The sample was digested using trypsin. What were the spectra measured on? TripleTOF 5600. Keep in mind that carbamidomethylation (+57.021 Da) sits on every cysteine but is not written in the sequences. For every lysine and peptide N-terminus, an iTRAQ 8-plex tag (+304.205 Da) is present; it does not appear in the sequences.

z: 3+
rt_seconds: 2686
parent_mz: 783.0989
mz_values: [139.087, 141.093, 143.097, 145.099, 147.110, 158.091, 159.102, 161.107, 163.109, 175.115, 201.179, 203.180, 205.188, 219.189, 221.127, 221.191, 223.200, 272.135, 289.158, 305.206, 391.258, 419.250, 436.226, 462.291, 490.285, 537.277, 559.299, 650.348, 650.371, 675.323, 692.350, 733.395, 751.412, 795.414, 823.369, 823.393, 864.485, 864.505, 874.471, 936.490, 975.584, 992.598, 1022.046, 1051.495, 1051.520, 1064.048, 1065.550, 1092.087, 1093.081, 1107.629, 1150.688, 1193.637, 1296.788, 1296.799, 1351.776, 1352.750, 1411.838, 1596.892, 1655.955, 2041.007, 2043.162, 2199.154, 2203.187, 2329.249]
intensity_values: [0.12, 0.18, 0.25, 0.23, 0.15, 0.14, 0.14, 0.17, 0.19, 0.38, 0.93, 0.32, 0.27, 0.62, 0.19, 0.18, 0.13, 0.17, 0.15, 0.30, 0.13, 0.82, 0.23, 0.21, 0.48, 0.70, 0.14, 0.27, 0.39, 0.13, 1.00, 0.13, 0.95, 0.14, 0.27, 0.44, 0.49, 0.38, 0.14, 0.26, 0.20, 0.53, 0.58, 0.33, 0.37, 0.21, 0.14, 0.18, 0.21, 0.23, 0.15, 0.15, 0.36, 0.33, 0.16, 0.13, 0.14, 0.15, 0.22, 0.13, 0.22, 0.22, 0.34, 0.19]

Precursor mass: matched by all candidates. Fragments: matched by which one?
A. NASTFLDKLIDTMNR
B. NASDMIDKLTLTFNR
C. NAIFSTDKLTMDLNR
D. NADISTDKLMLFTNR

B, which is NASDMIDKLTLTFNR. Matched b and y ions per candidate: 3 for A, 16 for B, 3 for C and 5 for D.

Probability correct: 0.99
Fragment annotation:
ion	m/z
b4	692.350
y6	751.412
b1	419.250
y4	537.277
y7	864.485
b2	490.285
b5	823.393
y5	650.371
y8	1296.799
b7	1051.495
b6	936.490
y3	436.226
y11	1655.955
a2	462.291
y2-NH3	272.135
b9	1596.892
y2	289.158
y1-NH3	158.091
y9	1411.838
a1	391.258
b4-NH3	675.323
y6-H2O	733.395